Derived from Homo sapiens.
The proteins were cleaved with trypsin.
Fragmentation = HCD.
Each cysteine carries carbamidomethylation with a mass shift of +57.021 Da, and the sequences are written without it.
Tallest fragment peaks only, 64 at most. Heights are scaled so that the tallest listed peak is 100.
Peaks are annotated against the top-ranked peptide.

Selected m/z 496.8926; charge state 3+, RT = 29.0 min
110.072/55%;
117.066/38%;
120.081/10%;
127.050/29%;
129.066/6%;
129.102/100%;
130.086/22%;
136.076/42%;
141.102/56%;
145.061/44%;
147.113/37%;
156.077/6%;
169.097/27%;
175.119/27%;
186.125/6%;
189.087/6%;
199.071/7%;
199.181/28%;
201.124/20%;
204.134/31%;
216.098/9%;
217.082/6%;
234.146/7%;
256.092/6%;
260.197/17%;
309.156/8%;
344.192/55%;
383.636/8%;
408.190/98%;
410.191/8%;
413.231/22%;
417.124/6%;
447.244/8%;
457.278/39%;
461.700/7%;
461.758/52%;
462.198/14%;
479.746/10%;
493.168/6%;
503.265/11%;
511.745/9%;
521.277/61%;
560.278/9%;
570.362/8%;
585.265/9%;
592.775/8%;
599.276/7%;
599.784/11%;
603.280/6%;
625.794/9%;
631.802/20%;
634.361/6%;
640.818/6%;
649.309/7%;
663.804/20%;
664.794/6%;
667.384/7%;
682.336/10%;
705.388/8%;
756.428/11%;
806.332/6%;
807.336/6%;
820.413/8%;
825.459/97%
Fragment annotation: y1 +K (147.11); y2 +G (204.13); y4 +GM(+15.99) (408.19); y5 +I (521.28); y6 +L (634.36); y7 +A (705.39); y8 +D (820.41); b2 +GS (145.06); y1-H2O (129.10); y1-NH3 (130.09); y2-H2O (186.13); y4-CH4SO (344.19); y5-CH4SO (457.28); y6-CH4SO (570.36); y8-CH4SO (756.43); y11-H2O++ (599.28); y11-NH3++ (599.78); y12-H2O++ (663.80); b2-H2O (127.05); b3-H2O (256.09); b7-H2O++ (383.64); a2 (117.07); immonium H (110.07)
Likeliest peptide: GSEEEHDALIGM(+15.99)GK
Estimated probability: 99%
Modifications: oxidation on M12; Elemental formula: C60H97N17O25S; Calculated mass: 1487.6562 Da; Bonds covered: 8 of 13; From protein: Trinucleotide repeat-containing gene 18 protein (TNRC18, O15417); Residues: 1578-1591; Organism: Homo sapiens; Precursor neutral mass: 1487.656 Da